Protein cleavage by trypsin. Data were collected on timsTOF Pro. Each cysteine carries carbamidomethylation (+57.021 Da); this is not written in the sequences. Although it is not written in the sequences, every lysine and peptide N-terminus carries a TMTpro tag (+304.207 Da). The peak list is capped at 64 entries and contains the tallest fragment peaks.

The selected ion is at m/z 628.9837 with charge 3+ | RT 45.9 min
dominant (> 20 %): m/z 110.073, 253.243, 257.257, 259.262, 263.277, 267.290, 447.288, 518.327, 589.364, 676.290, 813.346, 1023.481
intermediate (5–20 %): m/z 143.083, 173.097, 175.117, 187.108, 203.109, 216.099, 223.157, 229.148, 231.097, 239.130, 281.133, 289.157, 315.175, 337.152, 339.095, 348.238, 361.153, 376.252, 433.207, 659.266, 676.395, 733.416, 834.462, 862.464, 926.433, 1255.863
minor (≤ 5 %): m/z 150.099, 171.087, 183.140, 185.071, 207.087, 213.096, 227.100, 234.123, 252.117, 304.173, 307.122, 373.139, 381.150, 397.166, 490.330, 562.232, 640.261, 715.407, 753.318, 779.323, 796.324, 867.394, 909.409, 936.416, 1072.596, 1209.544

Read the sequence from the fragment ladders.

With m/z 628.9837 and charge 3+, the precursor has a neutral mass of 1883.929 Da.

y series from the C-terminal end, starting value H2O + H+ (19.018):
y1 175.117: +156.099 = R
y3 433.207: +258.090 = perhaps E + E
y5 676.290: +243.083 = a gap consistent with D + Q, or E + N, or G + W
y6 813.346: +137.056 = H
y7 926.433: +113.087 = L/I
y8 1023.481: +97.048 = P
y ion 1209.544: +186.063 = a gap consistent with W, or A + D, or E + G
Last y -> MH+ (whole peptide): 675.39 = an unassigned stretch

b ladder as read from the N-terminus, with a proton (1.007) as the base:
b1 376.252: +375.245 = A with the terminal +304.21
b2 447.288: +71.036 = A
b3 518.327: +71.039 = A
b4 589.364: +71.037 = A
b5 676.395: +87.031 = S
b6 733.416: +57.021 = G
b7 862.464: +129.048 = E
b9 1072.596: +210.132 = a gap consistent with L/I + P

Partial sequence: AAAASGEPLH{243.083}{258.090}R. L = Leu or Ile.

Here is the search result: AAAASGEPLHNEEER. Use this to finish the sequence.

NE accounts for the 243.083 gap (calc. 243.086).
EE accounts for the 258.090 gap (calc. 258.085).
Whole peptide: calculated 1883.930 Da, measured 1883.929.

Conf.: 0.99
Labelled peaks: 175.117 is y1, 433.207 is y3, 676.290 is y5, 813.346 is y6, 926.433 is y7, 1023.481 is y8, 1209.544 is y10, 376.252 is b1, 447.288 is b2, 518.327 is b3, 589.364 is b4, 676.395 is b5, 733.416 is b6, 862.464 is b7, 1072.596 is b9, 659.266 is y5-NH3, 796.324 is y6-NH3, 909.409 is y7-NH3, 715.407 is b6-H2O, 490.330 is a3, 834.462 is a7, 143.083 is internal-AA, 216.099 is internal-ASG, 381.150 is internal-HNE, 110.073 is immonium H